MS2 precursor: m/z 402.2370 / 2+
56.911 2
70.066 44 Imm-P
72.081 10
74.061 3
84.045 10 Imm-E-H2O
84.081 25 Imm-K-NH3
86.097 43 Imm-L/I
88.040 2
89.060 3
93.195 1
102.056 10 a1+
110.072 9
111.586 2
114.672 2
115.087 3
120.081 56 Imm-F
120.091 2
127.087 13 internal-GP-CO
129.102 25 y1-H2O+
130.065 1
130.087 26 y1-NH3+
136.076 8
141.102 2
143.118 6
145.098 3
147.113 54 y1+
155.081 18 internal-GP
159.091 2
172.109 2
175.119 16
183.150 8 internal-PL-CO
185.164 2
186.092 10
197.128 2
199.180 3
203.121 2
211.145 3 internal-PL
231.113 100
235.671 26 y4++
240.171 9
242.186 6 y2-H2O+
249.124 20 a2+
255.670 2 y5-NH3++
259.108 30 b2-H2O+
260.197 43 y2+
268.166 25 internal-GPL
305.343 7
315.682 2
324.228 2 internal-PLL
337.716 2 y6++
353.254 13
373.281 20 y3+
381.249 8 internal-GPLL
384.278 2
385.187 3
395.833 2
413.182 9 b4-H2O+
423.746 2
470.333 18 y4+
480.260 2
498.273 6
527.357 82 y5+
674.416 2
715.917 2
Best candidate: EFGPLLK, probability 99%
Formula: C39H62N8O10 | Calculated mass: 802.4589 Da | Explained intensity: 72% | Bonds covered: 6 of 6 | Source protein: Phosphoglycerate mutase family protein (BJF96_g2764, A0A444RTC0) | Position in protein: 246-252 | Organism: Verticillium dahliae | Observed mass: 802.459 Da

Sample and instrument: Sampled organism(s): Verticillium dahliae JR2. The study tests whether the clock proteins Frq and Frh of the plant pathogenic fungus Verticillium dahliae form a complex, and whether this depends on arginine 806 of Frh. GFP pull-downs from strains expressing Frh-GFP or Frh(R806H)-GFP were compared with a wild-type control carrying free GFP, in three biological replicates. Sample details: strain: JR2; material: mycelium; medium: simulated xylem medium; time: 2 days; extract: GFP pull-down eluate. Enzymatic digestion was performed using trypsin. Note that the instrument was Q Exactive HF. Where isotope peaks gave a fragment's charge, it was converted to its singly charged m/z.